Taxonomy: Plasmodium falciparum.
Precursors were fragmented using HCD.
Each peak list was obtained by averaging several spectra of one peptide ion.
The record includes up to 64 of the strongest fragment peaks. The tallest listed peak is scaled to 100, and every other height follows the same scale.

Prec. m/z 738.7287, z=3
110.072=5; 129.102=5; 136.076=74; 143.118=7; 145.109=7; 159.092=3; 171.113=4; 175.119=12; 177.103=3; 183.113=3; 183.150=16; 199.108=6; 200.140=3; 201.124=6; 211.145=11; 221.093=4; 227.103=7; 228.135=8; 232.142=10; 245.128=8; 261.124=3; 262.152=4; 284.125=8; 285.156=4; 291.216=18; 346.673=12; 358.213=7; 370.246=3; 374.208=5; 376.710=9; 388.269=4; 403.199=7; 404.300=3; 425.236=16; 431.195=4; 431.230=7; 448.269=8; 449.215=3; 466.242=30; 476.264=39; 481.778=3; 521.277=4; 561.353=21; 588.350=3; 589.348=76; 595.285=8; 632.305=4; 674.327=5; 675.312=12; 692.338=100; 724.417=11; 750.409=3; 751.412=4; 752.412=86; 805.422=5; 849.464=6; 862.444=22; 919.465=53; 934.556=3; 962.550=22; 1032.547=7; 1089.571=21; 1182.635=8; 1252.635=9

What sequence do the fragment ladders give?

The neutral mass calculated from the precursor m/z 738.7287 and charge 3+ is 2213.164 Da.

y ladder, read from the C-terminal end, beginning with water plus a proton (19.018):
y1 175.119: +156.101 = R
y2 262.152: +87.033 = S
y4 466.242: +204.090 = a gap that may be F + G (this step gives no order)
y5 595.285: +129.043 = E
y6 692.338: +97.053 = P
y7 805.422: +113.084 = L/I
y8 862.444: +57.022 = G
y9 919.465: +57.021 = G
y10 1032.547: +113.082 = L/I
y11 1089.571: +57.024 = G
y12 1252.635: +163.064 = Y
From the last y ion to the whole peptide (MH+): 961.54 = an open gap

b series, reading in from the N-terminus, initial value a proton (1.007):
b1 232.142: +231.135 = S with the terminal +144.10
b3 476.264: +244.122 = a gap that may be F + P, or L/I + M (this step gives no order)
b4 589.348: +113.084 = L/I
b5 752.412: +163.064 = Y
b6 849.464: +97.052 = P
b7 962.550: +113.086 = L/I
b9 1182.635: +220.085 = a gap that may be G + Y (this step gives no order)

Putting the steps together: [iTRAQ4plex]-S[244.122]LYPLYGLGGLPE[204.090]SR. This is not a full sequence. Leu and Ile weigh the same, so both are written L.

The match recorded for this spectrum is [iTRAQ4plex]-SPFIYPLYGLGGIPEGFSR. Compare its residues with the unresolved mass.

- PF: calculated 244.121, observed 244.122
- GF: calculated 204.090, observed 204.090
Total: 2213.164 Da calculated, 2213.164 Da from the precursor.

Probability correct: 0.99
Explained peaks:
y6: 692.338
b5: 752.412
b4: 589.348
immonium Y: 136.076
y9: 919.465
b3: 476.264
y4: 466.242
b7: 962.550
y8: 862.444
y11: 1089.571
a4: 561.353
internal PL-CO: 183.150
y6 2+: 346.673
y1: 175.119
y6-NH3: 675.312
internal PL: 211.145
a5: 724.417
b1: 232.142
y12: 1252.635
y2-NH3: 245.128
y5: 595.285
a3: 448.269
internal PEG: 284.125
internal GLG: 228.135
b9: 1182.635
internal PLYG: 431.230
y10: 1032.547
internal PE: 227.103
internal PFI: 358.213
internal GL-CO: 143.118
tag ion: 145.109
b6: 849.464
internal PE-CO: 199.108
internal IYP: 374.208
y7: 805.422
y6-H2O: 674.327
internal YG: 221.093
internal PEGF: 431.195
internal GLGG: 285.156
internal GL: 171.113
y2: 262.152
internal PFIY: 521.277
a7: 934.556
y4-NH3: 449.215
internal YP: 261.124